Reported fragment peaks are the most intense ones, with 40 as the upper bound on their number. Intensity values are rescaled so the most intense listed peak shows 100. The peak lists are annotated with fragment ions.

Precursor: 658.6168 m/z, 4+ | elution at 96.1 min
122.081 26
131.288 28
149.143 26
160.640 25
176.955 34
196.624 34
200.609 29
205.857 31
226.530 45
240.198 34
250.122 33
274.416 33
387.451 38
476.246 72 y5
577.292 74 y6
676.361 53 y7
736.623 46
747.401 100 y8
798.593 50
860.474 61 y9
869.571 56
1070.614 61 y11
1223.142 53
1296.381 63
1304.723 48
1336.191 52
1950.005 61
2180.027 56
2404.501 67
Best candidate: ILTEVELSYLISEAPIIAVTGTNGK
Match confidence: very likely
Could also be: none
Mods: none
Chemical formula: C119H199N27O39
Calculated mass: 2630.4418 Da
Mass error: -1.4 ppm
Matched intensity: 30%
Neutral mass: 2630.438 Da

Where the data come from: Species of origin: Staphylococcus aureus. enzyme=trypsin. The instrument used was Q Exactive.